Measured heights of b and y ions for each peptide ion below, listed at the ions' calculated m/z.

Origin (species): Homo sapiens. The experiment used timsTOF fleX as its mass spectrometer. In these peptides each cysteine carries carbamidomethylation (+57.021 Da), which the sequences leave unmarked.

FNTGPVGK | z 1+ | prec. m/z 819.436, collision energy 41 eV
400.255:1000 = y4+;
457.277:678 = y5+;
558.325:494 = y6+;
616.309:689 = b6+;
672.367:632 = y7+;
673.330:529 = b7+

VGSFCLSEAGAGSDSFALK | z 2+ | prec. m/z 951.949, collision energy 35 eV
478.302:730 = y4+;
664.312:596 = b6+;
767.393:528 = y7+;
824.415:573 = y8+;
880.387:989 = b8+;
895.452:506 = y9+;
951.424:787 = b9+;
952.473:1000 = y10+;
1023.511:753 = y11+;
1079.483:528 = b11+

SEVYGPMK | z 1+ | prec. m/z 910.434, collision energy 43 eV
375.206:671 = y3+;
432.228:829 = y4+;
595.291:1000 = y5+;
694.359:631 = y6+;
764.328:671 = b7+

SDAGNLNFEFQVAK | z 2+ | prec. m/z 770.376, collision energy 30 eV
331.125:590 = b4+;
445.277:680 = y4+;
558.252:369 = b6+;
592.345:795 = y5+;
672.295:1000 = b7+;
721.388:238 = y6+;
868.456:353 = y7+;
948.406:574 = b9+;
982.499:246 = y8+;
1095.474:197 = b10+;
1095.583:312 = y9+;
1266.648:361 = y11+;
1322.601:287 = b12+

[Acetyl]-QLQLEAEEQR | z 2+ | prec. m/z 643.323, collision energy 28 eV
284.160:743 = b2+;
432.220:679 = y3+;
561.263:917 = y4+;
632.300:1000 = y5+;
654.346:605 = b5+;
725.383:504 = b6+;
761.342:321 = y6+;
854.425:248 = b7+;
1002.485:303 = y8+

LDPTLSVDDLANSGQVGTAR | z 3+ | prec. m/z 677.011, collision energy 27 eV
404.225:477 = y4+;
427.219:141 = b4+;
445.228:570 = y9++;
503.294:799 = y5+;
540.303:302 = b5+;
594.802:1000 = y12++;
631.352:282 = y6+;
688.374:651 = y7+;
775.406:275 = y8+;
841.430:195 = b8+;
889.449:342 = y9+;
956.457:195 = b9+;
960.486:429 = y10+;
1140.578:376 = b11+

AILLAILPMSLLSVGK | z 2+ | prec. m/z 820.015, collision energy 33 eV
298.213:680 = b3+;
411.297:447 = b4+;
482.334:524 = b5+;
595.418:990 = b6+;
708.502:1000 = b7+;
805.555:787 = b8+;
834.475:476 = y8+;
931.528:563 = y9+;
1044.612:534 = y10+;
1157.696:553 = y11+;
1228.733:408 = y12+

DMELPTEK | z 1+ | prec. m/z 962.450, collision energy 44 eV
376.117:970 = b3+;
377.203:590 = y3+;
474.256:740 = y4+;
587.340:1000 = y5+;
687.302:890 = b6+;
716.383:90 = y6+;
816.344:230 = b7+;
847.423:510 = y7+

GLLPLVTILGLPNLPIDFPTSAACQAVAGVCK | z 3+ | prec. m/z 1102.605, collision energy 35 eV
307.143:375 = y2+;
463.233:575 = y4+;
494.334:513 = b5+;
534.270:650 = y5+;
710.340:975 = y14++;
946.456:825 = y18++;
977.639:262 = b10+;
1060.019:1000 = y20++;
1090.723:800 = b11+;
1221.571:362 = y12+

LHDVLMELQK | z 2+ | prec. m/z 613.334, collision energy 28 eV
251.150:840 = b2+;
366.177:617 = b3+;
388.255:947 = y3+;
465.246:670 = b4+;
578.330:468 = b5+;
648.339:1000 = y5+;
709.370:606 = b6+;
761.423:585 = y6+;
838.413:585 = b7+;
860.491:277 = y7+;
951.497:468 = b8+;
975.518:362 = y8+;
1079.555:436 = b9+;
1112.577:192 = y9+

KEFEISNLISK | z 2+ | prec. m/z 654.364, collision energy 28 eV
234.145:516 = y2+;
574.356:505 = y5+;
647.340:108 = b5+;
661.388:1000 = y6+;
774.472:720 = y7+;
848.415:226 = b7+;
903.515:409 = y8+;
961.499:97 = b8+;
1050.583:645 = y9+;
1179.626:409 = y10+

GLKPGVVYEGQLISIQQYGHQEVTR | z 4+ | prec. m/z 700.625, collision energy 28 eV
299.208:304 = b3+;
552.350:186 = b6+;
559.273:273 = y9++;
564.806:835 = b11++;
621.348:464 = b12++;
623.302:345 = y10++;
632.336:211 = y5+;
651.419:526 = b7+;
677.890:691 = b13++;
679.844:546 = y11++;
721.406:376 = b14++;
723.360:1000 = y12++;
769.395:150 = y6+;
779.902:696 = y13++;
814.482:732 = b8+;
826.417:356 = y7+;
836.444:459 = y14++;
900.474:309 = y15++;
928.984:660 = y16++;
943.525:72 = b9+;
989.480:211 = y8+;
993.506:258 = y17++;
1000.546:314 = b10+;
1075.037:232 = y18++;
1117.538:211 = y9+;
1128.605:330 = b11+;
1358.681:191 = y11+

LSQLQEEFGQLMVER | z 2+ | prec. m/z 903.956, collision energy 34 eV
329.182:729 = b3+;
403.230:589 = y3+;
442.266:607 = b4+;
534.270:187 = y4+;
647.354:561 = y5+;
699.367:196 = b6+;
828.410:617 = b7+;
832.435:365 = y7+;
975.478:178 = b8+;
979.503:1000 = y8+;
1032.500:421 = b9+;
1108.546:355 = y9+;
1237.588:411 = y10+;
1273.642:421 = b11+;
1365.647:336 = y11+;
1404.683:327 = b12+;
1478.731:196 = y12+

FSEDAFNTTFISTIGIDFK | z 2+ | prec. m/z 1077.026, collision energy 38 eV
479.177:520 = b4+;
550.214:896 = b5+;
697.283:753 = b6+;
912.373:455 = b8+;
1013.421:1000 = b9+;
1342.725:480 = y12+